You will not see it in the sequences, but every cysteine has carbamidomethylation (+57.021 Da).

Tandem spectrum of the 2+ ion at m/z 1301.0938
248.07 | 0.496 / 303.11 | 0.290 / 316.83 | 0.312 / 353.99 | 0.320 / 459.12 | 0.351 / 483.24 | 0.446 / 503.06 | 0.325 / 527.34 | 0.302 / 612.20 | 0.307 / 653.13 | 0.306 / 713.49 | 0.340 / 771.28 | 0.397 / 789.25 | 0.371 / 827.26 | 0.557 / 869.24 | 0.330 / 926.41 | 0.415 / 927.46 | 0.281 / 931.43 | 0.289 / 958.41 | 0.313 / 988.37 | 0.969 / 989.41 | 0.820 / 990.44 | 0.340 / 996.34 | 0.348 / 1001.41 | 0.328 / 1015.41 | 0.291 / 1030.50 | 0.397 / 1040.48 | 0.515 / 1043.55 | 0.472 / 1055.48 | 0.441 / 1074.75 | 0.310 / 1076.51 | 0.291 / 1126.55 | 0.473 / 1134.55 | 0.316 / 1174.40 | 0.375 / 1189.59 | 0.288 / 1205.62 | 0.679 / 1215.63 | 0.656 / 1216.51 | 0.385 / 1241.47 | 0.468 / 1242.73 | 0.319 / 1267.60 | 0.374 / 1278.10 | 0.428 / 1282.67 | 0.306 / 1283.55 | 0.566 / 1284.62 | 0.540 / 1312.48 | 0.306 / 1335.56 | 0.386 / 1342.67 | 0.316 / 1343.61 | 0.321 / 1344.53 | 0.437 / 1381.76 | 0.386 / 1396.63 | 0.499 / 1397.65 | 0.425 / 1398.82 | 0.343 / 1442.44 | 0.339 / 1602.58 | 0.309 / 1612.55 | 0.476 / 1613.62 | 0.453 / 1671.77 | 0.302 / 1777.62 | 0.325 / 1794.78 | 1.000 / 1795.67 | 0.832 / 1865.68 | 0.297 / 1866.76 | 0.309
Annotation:
- 248.07: b2
- 459.12: b4-H2O
- 483.24: y4
- 612.20: y5
- 789.25: b8-H2O
- 827.26: y7
- 926.41: y8
- 927.46: y8 isotope
- 1015.41: b10-NH3
- 1055.48: y9
- 1126.55: y10
- 1241.47: y11
- 1312.48: y12
- 1794.78: y16
- 1795.67: y16 isotope
- 1865.68: y17
- 1866.76: y17 isotope
Leading candidate: SCTQSATAPQQEADAEVNTETLNK[Label:13C(6)15N(2)] - confident, 99%
Mods: a heavy SILAC label on K24; Error: -0.8 ppm; From protein: MYND-type zinc finger-containing chromatin reader ZMYND8 (ZMYND8, Q9ULU4); Location: 1061-1084; Measured neutral mass: 2600.173 Da; Stretches of unproven order: S1-C2, T3-T7, P9-E12, N18-T19, T21-K24

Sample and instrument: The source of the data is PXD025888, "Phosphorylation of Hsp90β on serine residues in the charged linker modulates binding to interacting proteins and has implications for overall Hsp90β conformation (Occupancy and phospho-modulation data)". The biological material was derived from Homo sapiens. Which instrument? Orbitrap Fusion. Fragment masses are of low resolution, good to about 0.5 m/z.